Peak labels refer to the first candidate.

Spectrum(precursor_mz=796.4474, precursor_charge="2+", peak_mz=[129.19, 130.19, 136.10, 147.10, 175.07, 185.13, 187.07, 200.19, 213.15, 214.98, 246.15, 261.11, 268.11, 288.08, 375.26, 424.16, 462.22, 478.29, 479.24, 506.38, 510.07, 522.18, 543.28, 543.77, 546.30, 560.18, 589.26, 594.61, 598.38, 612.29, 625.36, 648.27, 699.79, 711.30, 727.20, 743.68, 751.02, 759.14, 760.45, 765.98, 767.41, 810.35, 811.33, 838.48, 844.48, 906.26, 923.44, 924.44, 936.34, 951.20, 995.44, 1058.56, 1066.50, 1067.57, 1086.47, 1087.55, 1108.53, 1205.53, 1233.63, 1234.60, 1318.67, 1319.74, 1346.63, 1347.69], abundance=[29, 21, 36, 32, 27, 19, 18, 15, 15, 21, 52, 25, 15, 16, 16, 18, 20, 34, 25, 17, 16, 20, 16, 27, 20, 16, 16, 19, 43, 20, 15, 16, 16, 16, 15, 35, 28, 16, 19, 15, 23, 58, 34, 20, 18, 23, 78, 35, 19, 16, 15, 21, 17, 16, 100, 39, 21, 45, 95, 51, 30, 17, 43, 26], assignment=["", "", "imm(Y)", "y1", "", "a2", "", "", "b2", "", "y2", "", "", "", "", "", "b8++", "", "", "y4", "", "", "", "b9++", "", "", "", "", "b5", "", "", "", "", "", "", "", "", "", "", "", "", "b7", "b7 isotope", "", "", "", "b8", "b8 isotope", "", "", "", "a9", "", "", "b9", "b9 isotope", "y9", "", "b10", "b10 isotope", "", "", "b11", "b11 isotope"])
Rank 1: VLDRNPDLYFIVK (99%)
Mods: none | Elemental formula: C75H118N18O20 | Theoretical neutral mass: 1590.8770 Da | Precursor mass error: +2.1 ppm | Backbone bonds with an ion: 9 of 12 | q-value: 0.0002 | Protein match: Uncharacterized protein (Tery_4957, Q10V53) | Position in protein: 73-85 | Measured neutral mass: 1590.880 Da

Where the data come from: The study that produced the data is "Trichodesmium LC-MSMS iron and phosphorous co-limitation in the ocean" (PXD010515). The sample analysed here came from Trichodesmium erythraeum IMS101. Recorded for this sample: strain: IMS101. Peptides were generated by digestion with trypsin. Instrument: Orbitrap Fusion. The fragment scans are low resolution (about ±0.5 m/z).